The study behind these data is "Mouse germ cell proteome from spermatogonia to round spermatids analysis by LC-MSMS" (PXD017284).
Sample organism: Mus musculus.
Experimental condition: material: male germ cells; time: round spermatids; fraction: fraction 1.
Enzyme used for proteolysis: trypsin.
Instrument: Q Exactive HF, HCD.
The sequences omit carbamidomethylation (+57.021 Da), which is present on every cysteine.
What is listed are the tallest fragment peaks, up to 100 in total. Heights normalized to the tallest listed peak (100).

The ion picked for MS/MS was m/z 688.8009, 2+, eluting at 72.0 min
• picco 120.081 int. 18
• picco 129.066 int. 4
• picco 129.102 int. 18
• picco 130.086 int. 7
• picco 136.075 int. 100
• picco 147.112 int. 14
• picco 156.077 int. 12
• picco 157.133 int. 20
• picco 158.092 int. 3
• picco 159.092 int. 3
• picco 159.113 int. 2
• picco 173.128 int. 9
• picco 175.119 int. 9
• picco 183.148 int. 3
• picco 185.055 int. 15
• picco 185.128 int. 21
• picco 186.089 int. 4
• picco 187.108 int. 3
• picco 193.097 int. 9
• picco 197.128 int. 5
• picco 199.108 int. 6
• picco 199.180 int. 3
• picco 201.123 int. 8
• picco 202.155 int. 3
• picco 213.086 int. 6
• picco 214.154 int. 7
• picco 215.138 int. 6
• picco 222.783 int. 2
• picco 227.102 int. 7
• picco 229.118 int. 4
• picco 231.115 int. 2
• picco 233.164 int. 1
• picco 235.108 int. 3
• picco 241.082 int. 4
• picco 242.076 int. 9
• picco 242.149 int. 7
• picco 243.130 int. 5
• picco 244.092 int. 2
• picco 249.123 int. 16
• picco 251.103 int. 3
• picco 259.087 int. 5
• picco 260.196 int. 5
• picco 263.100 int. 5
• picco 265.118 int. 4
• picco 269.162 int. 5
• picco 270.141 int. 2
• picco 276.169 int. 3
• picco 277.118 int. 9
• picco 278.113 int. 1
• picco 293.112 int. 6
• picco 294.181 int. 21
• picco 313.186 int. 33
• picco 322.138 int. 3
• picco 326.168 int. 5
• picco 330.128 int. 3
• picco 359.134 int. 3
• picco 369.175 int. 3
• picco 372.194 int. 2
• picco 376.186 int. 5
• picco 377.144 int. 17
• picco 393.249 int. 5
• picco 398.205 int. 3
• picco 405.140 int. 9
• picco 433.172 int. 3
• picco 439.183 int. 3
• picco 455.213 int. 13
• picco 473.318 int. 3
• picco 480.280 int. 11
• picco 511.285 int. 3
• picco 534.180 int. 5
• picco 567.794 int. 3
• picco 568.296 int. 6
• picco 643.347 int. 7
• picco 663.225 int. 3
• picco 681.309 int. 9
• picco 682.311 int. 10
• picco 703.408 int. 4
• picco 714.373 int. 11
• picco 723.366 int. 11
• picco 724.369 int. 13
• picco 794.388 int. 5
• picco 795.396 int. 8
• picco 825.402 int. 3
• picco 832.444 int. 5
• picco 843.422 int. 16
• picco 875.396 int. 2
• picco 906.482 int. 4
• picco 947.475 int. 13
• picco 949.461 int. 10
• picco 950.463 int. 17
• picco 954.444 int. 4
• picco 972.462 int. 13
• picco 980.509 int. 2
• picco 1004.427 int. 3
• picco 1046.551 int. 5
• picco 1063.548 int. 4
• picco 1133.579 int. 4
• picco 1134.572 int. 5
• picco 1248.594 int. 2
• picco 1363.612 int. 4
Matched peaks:
- y_1 +K, 147.112
- y_2 +F, 294.181
- y_3 +V, 393.249
- y_4 +S, 480.280
- y_5 +Y, 643.347
- y_6 +A, 714.373
- y_7 +E, 843.422
- y_8 +E, 972.462
- b_2 +SN(-17.03), 185.055
- b_3 +G, 242.076
- b_4 +Y, 405.140
- b_5 +E, 534.180
- b_6 +E, 663.225
- y_1-H2O, 129.102
- y_1-NH3, 130.086
- y_2-H2O, 276.169
- a_4, 377.144
- int AYS, 322.138
- int EEA, 330.128
- imm(F), 120.081
- imm(Y), 136.075
Leading candidate: SN(-17.03)GYEEAYSVFK
Match probability: 75%